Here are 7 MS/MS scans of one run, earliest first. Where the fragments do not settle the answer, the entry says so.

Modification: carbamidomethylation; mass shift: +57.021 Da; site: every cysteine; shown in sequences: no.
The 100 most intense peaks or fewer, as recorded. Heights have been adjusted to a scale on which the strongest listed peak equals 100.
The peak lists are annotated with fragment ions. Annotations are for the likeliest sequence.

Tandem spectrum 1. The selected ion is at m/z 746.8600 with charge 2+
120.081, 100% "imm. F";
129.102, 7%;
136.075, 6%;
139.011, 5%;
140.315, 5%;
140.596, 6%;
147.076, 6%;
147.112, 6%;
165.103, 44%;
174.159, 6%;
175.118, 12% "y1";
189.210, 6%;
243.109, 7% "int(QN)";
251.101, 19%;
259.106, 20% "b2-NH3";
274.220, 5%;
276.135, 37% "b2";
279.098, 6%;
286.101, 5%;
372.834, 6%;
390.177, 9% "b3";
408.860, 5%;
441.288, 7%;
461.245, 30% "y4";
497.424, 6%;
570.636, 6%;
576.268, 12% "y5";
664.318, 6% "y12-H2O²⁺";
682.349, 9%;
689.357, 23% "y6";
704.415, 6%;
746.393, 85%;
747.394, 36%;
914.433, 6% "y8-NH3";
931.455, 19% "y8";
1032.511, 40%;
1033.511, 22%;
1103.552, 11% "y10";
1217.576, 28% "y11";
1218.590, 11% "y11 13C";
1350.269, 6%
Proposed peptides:
  FQNATNQLDNTAR (0.99)
Modified residues: none
Elemental formula: C61H97N21O23
Matched intensity: 48%
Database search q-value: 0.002

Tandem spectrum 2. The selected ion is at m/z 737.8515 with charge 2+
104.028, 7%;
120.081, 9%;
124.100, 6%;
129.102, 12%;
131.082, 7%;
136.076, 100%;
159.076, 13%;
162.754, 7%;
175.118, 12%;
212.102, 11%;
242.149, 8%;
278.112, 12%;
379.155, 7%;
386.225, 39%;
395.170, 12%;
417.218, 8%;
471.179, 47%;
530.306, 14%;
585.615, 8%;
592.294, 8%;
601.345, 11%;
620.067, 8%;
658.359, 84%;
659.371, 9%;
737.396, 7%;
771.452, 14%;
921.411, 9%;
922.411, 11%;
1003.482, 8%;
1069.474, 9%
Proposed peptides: none found

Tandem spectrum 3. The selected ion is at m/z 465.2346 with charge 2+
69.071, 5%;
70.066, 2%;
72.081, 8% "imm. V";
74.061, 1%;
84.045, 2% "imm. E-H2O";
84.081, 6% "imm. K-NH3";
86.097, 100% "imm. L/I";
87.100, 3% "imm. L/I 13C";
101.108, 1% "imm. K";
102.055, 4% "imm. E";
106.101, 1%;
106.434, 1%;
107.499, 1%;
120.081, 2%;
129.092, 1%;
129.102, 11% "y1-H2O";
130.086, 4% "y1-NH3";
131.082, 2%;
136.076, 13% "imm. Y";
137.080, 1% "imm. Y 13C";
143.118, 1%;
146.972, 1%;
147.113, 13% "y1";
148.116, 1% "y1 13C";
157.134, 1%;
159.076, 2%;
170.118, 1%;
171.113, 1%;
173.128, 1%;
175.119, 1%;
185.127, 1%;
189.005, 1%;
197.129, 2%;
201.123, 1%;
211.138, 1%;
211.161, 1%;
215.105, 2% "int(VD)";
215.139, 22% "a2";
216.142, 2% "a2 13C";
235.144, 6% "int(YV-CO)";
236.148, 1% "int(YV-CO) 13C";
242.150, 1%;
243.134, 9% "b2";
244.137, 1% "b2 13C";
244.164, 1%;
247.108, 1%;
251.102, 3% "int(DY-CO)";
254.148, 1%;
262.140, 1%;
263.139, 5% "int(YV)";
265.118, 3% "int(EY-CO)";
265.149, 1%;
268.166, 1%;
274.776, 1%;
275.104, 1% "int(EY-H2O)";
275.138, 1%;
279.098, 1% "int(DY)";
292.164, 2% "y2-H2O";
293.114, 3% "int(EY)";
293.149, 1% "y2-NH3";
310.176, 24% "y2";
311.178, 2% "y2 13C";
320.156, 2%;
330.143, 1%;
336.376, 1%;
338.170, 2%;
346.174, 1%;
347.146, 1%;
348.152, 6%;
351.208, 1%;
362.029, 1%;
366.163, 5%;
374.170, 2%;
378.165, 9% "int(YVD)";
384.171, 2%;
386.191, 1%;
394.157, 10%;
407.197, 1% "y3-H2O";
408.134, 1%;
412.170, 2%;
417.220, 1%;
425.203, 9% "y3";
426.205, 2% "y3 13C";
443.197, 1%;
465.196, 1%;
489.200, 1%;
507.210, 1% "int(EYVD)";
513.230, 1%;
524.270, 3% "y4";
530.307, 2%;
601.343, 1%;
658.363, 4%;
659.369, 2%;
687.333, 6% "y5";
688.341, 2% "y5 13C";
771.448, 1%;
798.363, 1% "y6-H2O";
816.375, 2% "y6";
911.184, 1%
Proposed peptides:
  IEYVDYK (0.95)
Modified residues: none
Elemental formula: C44H64N8O14
Matched intensity: 78%
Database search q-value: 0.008

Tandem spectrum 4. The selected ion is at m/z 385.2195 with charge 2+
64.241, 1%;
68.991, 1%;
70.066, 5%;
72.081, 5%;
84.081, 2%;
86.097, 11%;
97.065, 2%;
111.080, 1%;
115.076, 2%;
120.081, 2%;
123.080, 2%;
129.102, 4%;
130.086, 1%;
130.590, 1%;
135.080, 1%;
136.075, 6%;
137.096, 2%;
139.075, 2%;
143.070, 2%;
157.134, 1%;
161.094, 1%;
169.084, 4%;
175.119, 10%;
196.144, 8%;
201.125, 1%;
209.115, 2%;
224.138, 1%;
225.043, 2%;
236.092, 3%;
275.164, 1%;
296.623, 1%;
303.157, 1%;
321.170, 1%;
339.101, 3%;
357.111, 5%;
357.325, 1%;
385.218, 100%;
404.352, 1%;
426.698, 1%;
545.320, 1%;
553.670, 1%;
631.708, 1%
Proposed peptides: none found

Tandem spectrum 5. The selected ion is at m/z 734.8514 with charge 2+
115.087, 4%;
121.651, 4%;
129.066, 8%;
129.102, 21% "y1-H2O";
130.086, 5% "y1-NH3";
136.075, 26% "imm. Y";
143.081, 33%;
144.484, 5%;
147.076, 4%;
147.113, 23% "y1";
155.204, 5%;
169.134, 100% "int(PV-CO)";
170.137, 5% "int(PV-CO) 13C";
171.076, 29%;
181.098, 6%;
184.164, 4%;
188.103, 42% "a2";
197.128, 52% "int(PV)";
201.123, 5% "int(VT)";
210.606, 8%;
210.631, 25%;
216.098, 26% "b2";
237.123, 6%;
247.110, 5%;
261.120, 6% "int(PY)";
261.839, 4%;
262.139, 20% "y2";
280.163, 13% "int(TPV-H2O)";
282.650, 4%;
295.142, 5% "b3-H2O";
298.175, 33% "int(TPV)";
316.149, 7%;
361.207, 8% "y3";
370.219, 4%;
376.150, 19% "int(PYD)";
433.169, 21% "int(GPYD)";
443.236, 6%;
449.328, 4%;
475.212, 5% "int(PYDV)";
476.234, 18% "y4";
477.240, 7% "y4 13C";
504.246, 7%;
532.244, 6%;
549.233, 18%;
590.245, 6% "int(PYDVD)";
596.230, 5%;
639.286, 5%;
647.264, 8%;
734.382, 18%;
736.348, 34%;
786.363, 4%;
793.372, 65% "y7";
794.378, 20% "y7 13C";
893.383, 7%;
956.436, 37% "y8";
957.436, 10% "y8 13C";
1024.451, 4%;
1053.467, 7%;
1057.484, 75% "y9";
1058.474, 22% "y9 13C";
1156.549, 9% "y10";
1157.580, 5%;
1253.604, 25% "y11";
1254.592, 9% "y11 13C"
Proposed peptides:
  NTPVTYGPYDVDK (0.99)
Modified residues: none
Elemental formula: C66H97N15O23
Matched intensity: 71%
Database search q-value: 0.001

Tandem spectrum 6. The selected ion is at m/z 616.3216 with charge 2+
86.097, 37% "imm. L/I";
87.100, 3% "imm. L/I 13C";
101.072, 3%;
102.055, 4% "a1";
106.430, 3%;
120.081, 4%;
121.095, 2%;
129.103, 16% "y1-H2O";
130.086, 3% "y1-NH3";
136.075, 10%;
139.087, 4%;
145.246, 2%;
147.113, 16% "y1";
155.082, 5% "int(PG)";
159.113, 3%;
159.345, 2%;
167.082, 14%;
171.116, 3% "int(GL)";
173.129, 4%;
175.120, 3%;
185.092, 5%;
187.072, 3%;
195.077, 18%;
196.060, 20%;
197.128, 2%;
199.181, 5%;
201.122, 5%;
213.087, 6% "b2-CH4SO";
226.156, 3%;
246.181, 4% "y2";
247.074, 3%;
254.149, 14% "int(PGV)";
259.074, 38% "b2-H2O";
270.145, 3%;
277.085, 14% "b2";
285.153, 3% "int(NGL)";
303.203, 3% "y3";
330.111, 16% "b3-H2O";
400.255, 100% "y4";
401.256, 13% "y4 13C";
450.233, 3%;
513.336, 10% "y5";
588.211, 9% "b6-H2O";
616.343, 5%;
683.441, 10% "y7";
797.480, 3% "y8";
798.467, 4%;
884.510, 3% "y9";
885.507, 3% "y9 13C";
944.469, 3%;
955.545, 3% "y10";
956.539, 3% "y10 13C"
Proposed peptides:
  EM[+15.9949]ASNGLIPGVK (0.99)
Modified residues: oxidation on M2
Elemental formula: C52H90N14O18S
Matched intensity: 72%
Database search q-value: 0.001

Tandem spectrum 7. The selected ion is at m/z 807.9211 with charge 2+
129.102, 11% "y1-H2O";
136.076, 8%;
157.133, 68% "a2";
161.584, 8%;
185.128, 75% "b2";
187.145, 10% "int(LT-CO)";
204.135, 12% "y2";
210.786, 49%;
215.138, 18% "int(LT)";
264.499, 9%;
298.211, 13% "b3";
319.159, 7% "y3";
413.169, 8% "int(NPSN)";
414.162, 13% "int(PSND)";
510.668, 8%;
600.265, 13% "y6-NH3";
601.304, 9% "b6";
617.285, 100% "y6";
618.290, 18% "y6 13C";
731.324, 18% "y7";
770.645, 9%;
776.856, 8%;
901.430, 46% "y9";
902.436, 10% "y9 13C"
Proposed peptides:
  AILTSDLGLNPSNDGK (0.99)
Modified residues: none
Elemental formula: C68H115N19O26
Matched intensity: 82%
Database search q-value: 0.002

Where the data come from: enzyme=trypsin. Instrument used: Q Exactive HF.